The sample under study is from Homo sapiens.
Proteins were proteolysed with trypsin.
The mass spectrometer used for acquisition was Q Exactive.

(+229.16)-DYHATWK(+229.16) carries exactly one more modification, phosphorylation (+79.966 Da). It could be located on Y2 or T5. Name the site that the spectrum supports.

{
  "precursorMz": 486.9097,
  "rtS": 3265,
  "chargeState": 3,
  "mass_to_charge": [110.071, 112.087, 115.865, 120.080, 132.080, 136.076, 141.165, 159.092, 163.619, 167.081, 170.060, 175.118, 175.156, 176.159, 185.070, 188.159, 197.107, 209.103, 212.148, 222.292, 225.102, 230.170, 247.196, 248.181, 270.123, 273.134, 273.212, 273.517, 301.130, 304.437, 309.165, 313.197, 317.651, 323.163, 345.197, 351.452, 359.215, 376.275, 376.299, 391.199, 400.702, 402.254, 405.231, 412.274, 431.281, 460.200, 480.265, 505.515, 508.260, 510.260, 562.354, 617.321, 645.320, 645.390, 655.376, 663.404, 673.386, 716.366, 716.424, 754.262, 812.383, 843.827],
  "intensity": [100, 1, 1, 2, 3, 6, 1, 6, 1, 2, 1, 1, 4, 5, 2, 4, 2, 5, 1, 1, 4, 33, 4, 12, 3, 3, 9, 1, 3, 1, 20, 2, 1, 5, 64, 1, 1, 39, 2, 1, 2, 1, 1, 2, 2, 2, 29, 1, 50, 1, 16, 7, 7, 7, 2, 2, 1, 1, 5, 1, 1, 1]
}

The site is T5, that is, (+229.16)-DYHAT(+79.97)WK(+229.16). Take b(3)++ at 323.163, b(2)+ at 508.260 and b(3)+ at 645.320: this evidence fits T5 and not Y2.

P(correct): 99%
Peak annotations:
mz,ion
110.071,immonium H
345.197,b(1)+
508.260,b(2)+
376.275,y(1)+
230.170,intact tag
480.265,a(2)+
562.354,y(2)+
617.321,a(3)+
645.320,b(3)+
645.390,y(3)-H3PO4+
159.092,immonium W
136.076,immonium Y
716.424,y(4)-H3PO4+
323.163,b(3)++
209.103,HA internal
273.134,YH-CO internal
301.130,YH internal